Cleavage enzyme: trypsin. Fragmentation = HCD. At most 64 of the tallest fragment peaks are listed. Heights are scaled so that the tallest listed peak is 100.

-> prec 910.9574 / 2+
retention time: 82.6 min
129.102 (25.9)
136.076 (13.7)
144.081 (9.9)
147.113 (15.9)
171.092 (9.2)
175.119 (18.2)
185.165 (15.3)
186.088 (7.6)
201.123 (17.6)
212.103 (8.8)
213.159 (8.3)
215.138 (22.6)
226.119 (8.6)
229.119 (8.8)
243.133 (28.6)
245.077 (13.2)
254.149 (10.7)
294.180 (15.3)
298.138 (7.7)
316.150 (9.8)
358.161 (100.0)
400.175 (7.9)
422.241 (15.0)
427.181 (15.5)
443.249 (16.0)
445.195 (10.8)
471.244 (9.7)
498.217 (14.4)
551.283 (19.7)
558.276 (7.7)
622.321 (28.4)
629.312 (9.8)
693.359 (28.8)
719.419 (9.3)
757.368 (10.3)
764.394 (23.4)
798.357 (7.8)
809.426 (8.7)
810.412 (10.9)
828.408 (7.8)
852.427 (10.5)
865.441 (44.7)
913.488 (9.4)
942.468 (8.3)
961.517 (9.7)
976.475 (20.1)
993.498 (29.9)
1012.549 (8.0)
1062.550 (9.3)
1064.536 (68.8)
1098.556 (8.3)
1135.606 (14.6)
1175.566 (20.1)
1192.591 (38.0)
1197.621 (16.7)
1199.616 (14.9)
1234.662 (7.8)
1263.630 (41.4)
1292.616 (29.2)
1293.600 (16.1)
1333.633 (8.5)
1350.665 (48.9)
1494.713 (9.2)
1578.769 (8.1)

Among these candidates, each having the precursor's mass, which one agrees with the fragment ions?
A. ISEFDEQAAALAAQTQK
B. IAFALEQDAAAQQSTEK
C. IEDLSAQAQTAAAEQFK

Candidate C.

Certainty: near certain
Fragment assignments:
147.113 y1
294.180 y2
422.241 y3
551.283 y4
622.321 y5
693.359 y6
764.394 y7
865.441 y8
993.498 y9
1064.536 y10
1192.591 y11
1263.630 y12
1350.665 y13
1578.769 y15
243.133 b2
358.161 b3
471.244 b4
558.276 b5
629.312 b6
757.368 b7
828.408 b8
129.102 y1-H2O
976.475 y9-NH3
1175.566 y11-NH3
1333.633 y13-NH3
215.138 a2
443.249 a4
201.123 int LS
229.119 int DL
245.077 int ED
298.138 int DLS-H2O
316.150 int DLS
445.195 int EDLS